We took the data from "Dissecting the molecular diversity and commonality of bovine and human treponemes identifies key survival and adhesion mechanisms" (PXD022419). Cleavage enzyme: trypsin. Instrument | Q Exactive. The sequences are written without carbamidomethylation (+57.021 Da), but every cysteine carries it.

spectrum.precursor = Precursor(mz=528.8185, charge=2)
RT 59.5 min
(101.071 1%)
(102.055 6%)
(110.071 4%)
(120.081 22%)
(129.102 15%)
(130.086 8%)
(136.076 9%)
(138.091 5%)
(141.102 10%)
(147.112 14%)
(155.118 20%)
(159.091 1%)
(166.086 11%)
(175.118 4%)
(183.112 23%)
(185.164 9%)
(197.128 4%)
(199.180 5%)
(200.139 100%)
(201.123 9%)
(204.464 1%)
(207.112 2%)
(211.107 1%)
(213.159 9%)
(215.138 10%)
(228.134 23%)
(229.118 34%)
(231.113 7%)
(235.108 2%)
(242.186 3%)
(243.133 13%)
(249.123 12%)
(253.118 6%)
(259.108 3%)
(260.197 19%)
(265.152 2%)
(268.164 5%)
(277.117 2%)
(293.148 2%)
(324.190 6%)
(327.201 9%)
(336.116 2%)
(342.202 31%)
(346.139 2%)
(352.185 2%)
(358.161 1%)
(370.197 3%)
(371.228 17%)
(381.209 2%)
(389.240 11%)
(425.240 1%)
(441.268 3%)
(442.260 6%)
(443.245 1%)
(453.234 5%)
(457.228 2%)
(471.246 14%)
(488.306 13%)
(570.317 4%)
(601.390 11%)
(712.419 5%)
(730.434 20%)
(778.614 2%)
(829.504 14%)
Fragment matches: 147.112 [y1 +K], 260.197 [y2 +L], 389.240 [y3 +E], 488.306 [y4 +V], 601.390 [y5 +I], 730.434 [y6 +E], 829.504 [y7 +V], 228.134 [b2 +NL], 327.201 [b3 +V], 129.102 [y1-H2O], 130.086 [y1-NH3], 242.186 [y2-H2O], 371.228 [y3-H2O], 712.419 [y6-H2O], 211.107 [b2-NH3], 200.139 [a2], 185.164 [int(LV-CO)], 201.123 [int(VE-CO)], 213.159 [int(LV)], 215.138 [int(EI-CO)], 229.118 [int(VE)], 243.133 [int(EI)], 324.190 [int(LVE-H2O)], 342.202 [int(LVE)], 441.268 [int(VEIV)], 471.246 [int(EIVE)], 102.055 [imm(E)]
Interpretation: NLVEIVELK (99%)
Modifications: none | Elemental formula: C48H85N11O15 | Calculated monoisotopic mass: 1055.6227 Da | Precursor error: -0.2 ppm | Share of listed intensity explained: 69% | Backbone bonds with an ion: 7 of 8 | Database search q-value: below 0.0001 | Measured neutral mass: 1055.622 Da | Residues whose order the peaks leave open: N1-L2